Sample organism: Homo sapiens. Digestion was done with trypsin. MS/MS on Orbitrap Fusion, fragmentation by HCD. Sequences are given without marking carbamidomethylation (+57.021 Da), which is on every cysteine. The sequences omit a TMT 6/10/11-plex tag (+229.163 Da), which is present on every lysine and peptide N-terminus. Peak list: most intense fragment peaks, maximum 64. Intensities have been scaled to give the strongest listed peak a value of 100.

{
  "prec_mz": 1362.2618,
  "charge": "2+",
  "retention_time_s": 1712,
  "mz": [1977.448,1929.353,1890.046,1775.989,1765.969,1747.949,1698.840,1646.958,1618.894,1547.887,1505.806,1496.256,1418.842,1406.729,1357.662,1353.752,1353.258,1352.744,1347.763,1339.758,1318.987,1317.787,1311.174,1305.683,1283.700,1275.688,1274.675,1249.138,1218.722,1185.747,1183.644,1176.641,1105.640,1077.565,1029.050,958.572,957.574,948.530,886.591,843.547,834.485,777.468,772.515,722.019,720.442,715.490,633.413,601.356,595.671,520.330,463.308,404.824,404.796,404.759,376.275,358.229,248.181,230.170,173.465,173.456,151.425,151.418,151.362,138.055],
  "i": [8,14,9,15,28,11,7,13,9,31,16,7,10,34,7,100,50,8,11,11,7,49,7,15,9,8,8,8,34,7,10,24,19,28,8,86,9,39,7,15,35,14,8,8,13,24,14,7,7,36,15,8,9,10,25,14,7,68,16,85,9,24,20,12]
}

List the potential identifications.
  QKGADFLVTEVENGGSLGSK	very strong, 99%

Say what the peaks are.
230.170 is intact tag, 358.229 is b1+, 376.275 is y1+, 463.308 is y2+, 520.330 is y3+, 633.413 is y4+, 715.490 is b2+, 720.442 is y5+, 772.515 is b3+, 777.468 is y6+, 834.485 is y7+, 843.547 is b4+, 948.530 is y8+, 958.572 is b5+, 1077.565 is y9+, 1105.640 is b6+, 1176.641 is y10+, 1183.644 is y19++, 1218.722 is b7+, 1305.683 is y11+, 1317.787 is b8+, 1353.258 is parent-H2O++, 1353.752 is parent-NH3++, 1406.729 is y12+, 1418.842 is b9+, 1505.806 is y13+, 1547.887 is b10+, 1618.894 is y14+, 1646.958 is b11+, 1747.949 is y15-H2O+, 1765.969 is y15+, 1775.989 is b12+, 1890.046 is b13+

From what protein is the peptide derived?
Pyruvate kinase PKM (PKM, P14618), residues 187 to 206.

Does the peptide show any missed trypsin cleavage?
1, on the C-terminal side of K2.